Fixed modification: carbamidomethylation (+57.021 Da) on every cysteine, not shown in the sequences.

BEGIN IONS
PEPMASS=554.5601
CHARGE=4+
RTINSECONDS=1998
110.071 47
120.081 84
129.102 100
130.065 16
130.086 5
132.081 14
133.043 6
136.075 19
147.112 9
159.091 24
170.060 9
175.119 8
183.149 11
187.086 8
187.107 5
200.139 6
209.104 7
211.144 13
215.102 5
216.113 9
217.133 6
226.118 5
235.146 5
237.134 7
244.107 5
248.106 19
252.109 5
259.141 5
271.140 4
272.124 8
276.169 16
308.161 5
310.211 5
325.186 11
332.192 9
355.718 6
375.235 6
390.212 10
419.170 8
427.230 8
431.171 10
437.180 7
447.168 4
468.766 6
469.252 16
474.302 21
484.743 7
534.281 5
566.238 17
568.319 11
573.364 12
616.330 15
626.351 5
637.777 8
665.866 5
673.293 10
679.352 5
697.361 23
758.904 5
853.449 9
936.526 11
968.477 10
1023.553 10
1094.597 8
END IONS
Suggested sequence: FKNPLVWVHASPEHVVVTR (prob. 0.99)
Error: +2.3 ppm | Protein's organism: Homo sapiens | Observed mass: 2214.211 Da | Residues the ladder does not order: F1-K2, P4-V6, P12-E13, V17-T18
Marked peaks:
120.08 immonium F
110.07 immonium H
159.09 immonium W
474.30 y4
469.25 b4-H2O
276.17 b2
616.33 y11^2
211.14 int PL
573.36 y5
325.19 int NPL
183.15 int PL-CO
936.53 y8
1023.55 y9
390.21 b3
175.12 y1
1094.60 y10
209.10 int HA
237.13 int VH
468.77 y8^2
375.24 y3
355.72 y6^2
758.90 y13^2
310.21 int PLV
665.87 y12^2
259.14 b2-NH3

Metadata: The material is from Homo sapiens. Sample details: material: urine; clinical group: healthy; extract: protein fraction (ultrafiltration retentate, digested); fraction: fraction 7-9; method: LC-MS/MS, Q Exactive. Which fragmentation method? HCD.